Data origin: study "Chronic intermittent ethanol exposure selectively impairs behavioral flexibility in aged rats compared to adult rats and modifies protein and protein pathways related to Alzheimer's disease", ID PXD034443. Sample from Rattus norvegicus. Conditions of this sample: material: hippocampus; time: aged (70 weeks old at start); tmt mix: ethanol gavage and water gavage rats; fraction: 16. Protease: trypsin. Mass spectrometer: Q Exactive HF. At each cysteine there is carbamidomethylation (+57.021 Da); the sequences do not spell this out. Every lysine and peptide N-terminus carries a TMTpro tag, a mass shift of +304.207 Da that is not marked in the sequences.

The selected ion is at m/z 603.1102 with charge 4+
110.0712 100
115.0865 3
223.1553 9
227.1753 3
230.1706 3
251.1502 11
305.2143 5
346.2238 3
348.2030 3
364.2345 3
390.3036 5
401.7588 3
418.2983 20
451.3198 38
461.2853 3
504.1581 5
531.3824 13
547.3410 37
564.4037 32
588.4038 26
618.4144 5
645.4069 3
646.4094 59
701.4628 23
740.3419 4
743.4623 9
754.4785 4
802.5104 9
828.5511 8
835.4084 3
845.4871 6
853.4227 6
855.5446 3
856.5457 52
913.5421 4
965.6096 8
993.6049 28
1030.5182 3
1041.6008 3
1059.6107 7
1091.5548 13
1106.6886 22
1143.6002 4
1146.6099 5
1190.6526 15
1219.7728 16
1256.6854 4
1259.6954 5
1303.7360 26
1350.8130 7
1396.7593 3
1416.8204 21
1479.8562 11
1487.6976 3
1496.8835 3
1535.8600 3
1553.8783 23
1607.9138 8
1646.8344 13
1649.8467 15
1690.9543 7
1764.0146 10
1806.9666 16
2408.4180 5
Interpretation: IEVPLHLLMEQTHLK, probability 99%
Chemical formula: C98[13C]14H187N23[15N]4O28S
Monoisotopic mass: 2408.4111 Da
Precursor mass error: +0.3 ppm
Bonds covered: 14 of 14
Taxon: Rattus norvegicus
Order not shown by the fragments: none
Peak labels: imm(H) (110.0712), b3+ (646.4094), b5+ (856.5457), y1+ (451.3198), b2+ (547.3410), y2+ (564.4037), b6+ (993.6049), y8+ (1303.7360), y3+ (701.4628), y10+ (1553.8783), b7+ (1106.6886), y9+ (1416.8204), b1+ (418.2983), b8+ (1219.7728), y7+ (1190.6526), internal-LH (251.1502), b10+ (1479.8562), y12+ (1764.0146), b4+ (743.4623), internal-LH-CO (223.1553), y4+ (802.5104), a6+ (965.6096), b11+ (1607.9138), a5+ (828.5511), y6+ (1059.6107), b12-H2O+ (1690.9543), b9+ (1350.8130), intact tag (305.2143), a1+ (390.3036), a3+ (618.4144), y5-NH3+ (913.5421), internal-PLH (348.2030), y6-H2O+ (1041.6008), internal-LHL (364.2345), y10-H2O+ (1535.8600), internal-PLHL (461.2853), y4++ (401.7588), internal-LL (227.1753)